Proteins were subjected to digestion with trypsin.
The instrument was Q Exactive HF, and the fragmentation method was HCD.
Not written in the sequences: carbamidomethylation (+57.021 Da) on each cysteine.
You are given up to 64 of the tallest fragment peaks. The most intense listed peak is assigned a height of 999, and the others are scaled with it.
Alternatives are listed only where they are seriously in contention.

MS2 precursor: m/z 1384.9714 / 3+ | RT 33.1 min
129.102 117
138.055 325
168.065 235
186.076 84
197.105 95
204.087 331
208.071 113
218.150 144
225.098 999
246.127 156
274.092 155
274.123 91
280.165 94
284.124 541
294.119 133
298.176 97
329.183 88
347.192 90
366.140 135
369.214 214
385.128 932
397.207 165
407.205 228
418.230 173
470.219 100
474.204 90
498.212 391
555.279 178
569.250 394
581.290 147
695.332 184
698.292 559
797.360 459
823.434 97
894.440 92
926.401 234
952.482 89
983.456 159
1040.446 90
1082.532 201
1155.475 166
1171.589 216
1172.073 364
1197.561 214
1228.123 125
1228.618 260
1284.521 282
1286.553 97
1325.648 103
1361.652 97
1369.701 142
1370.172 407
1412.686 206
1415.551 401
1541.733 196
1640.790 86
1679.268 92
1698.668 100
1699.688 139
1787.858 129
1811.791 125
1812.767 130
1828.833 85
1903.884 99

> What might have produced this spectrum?
SHCIAEVENDEMPADLPSLAADFVESKDVCKNYAEAK (99%)

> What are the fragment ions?
y1-H2O = 129.102; a2 = 197.105; y2 = 218.150; b2 = 225.098; int. CI-CO = 246.127; int. CI = 274.123; int. LPS-H2O = 280.165; int. PAD = 284.124; int. LPS = 298.176; y3-H2O = 329.183; y3 = 347.192; int. PSLA = 369.214; b3 = 385.128; int. PADL = 397.207; y4 = 418.230; a4 = 470.219; int. CIAE = 474.204; b4 = 498.212; int. PSLAAD = 555.279; b5 = 569.250; y5 = 581.290; y6 = 695.332; b6 = 698.292; b7 = 797.360; y7 = 823.434; y15++ = 894.440; b8 = 926.401; y8 = 983.456; b9 = 1040.446; y9 = 1082.532; b10 = 1155.475; y21++ = 1171.589; y10 = 1197.561; y22++ = 1228.123; y22++ isotope = 1228.618; b11 = 1284.521; y11 = 1325.648; y12 = 1412.686; b12 = 1415.551; y13 = 1541.733; y14 = 1640.790; b15 = 1698.668; y15 = 1787.858; b34++ = 1903.884

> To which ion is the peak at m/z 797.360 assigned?
The peak at m/z 797.360 comes from b7, that is, the first 7 residues (SHCIAEV), charge 1+.

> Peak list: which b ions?
b2, b3, b4, b5, b6, b7, b8, b9, b10, b11, b12, b15 and b34.

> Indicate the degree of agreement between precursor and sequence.
The calculated m/z is 1384.9660, so the error is +3.9 ppm.